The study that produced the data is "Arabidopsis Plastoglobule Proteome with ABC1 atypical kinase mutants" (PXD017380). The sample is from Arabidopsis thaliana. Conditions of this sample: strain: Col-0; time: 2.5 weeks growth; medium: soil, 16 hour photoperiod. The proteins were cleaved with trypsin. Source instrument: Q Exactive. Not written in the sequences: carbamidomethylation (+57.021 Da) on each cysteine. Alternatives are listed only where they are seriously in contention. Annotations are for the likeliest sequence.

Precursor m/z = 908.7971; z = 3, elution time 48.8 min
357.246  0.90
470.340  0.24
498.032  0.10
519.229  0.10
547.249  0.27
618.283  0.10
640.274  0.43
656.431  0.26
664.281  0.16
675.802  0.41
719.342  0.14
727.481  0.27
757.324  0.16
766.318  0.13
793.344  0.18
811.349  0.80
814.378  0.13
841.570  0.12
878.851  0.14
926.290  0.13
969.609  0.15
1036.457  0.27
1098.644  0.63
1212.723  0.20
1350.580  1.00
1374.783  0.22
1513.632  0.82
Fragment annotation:
| m/z | ion |
|---|---|
| 357.246 | y3+ +PIK |
| 470.340 | y4+ +I |
| 656.431 | y6+ +SV |
| 727.481 | y7+ +A |
| 969.609 | y9+ +EL |
| 1098.644 | y10+ +E |
| 1374.783 | y12+ +YI |
| 664.281 | b7+ |
| 811.349 | b8+ +F |
| 1036.457 | b10+ +PQ |
| 1350.580 | b14+ |
| 1513.632 | b15+ +Y |
| 793.344 | b8-H2O+ |
Shortlist:
#1 FPGGGTM(+15.99)FPQGADAYIEELASVIPIK [85%]
Theoretical neutral mass: 2723.3517 Da | Mass error: +6.5 ppm | Intensity explained: 70% | Neutral mass: 2723.369 Da | Order not fixed by the main ion series: F1-M7, P9-Q10, G11-A14, E18-L19, S21-V22, P24-K26